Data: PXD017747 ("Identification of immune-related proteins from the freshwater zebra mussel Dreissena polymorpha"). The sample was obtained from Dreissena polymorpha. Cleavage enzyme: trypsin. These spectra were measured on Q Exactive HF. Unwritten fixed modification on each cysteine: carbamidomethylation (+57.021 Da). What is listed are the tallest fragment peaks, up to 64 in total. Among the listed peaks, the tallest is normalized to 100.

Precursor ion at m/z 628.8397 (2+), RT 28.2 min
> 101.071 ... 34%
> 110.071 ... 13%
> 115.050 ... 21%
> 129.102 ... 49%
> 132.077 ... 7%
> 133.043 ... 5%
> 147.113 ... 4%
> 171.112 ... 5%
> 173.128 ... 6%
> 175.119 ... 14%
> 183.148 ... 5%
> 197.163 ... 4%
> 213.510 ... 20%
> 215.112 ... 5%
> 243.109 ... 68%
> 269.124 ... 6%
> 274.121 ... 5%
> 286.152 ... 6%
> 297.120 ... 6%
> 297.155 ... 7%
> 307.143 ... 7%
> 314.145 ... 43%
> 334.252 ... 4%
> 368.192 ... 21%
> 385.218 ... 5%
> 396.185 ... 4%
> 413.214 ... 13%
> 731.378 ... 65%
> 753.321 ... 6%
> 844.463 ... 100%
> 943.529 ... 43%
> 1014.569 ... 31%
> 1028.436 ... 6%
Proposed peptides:
#1 GGQAVITNQNVR: 99%
PTMs: none | Molecular formula: C51H89N19O18 | Matched intensity: 73% | Backbone bonds with an ion: 6 of 11 | Taxon: Dreissena polymorpha | Observed mass: 1255.665 Da | Residues whose order the peaks leave open: T7-V11
Assigned peaks: y1+ +R = 175.119; y6+ = 731.378; y7+ +I = 844.463; y8+ +V = 943.529; y9+ +A = 1014.569; b2+ +GG = 115.050; b3+ +Q = 243.109; b4+ +A = 314.145; b5+ +V = 413.214; b4-NH3+ = 297.120; b5-NH3+ = 396.185; a3+ = 215.112; a4+ = 286.152; a5+ = 385.218; int. AV = 171.112; Imm-Q = 101.071